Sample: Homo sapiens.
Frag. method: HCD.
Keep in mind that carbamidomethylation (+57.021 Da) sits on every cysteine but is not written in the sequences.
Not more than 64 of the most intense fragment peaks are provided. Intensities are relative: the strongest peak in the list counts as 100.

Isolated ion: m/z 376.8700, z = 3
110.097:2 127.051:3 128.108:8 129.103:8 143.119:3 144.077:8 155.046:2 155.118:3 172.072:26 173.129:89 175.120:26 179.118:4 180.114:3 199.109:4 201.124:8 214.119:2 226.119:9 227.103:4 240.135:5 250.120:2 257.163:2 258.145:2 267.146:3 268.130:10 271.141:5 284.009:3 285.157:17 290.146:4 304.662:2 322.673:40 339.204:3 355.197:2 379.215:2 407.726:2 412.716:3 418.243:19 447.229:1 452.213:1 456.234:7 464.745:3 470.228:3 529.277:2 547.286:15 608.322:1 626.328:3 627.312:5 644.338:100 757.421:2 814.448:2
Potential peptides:
1. TVNGLPEKDR: 90%
Mods: none
Theoretical neutral mass: 1127.5935 Da
Mass error: -4.7 ppm
Bonds covered: 8 of 9
Protein match: Leukocyte-associated immunoglobulin-like receptor 1 (LAIR1, Q6GTX8)
Residues: 225-234
Organism: Homo sapiens
Order taken from the database: T1-V2
Assignments:
ion	m/z
y5	644.338
a2	173.129
y5^2+	322.673
y1	175.120
NG internal	172.072
y3	418.243
NGL internal	285.157
y4	547.286
NG-CO internal	144.077
b2	201.124
y8-NH3^2+	456.234
y5-NH3	627.312
EK-H2O internal	240.135
VNG internal	271.141
PE internal	227.103
y2	290.146
PE-CO internal	199.109
y5-H2O	626.328
y8^2+	464.745
PEKD internal	470.228
y4-H2O	529.277
y6^2+	379.215
VN internal	214.119
y7	814.448
PEK internal	355.197
y7^2+	407.726
EK internal	258.145
y6	757.421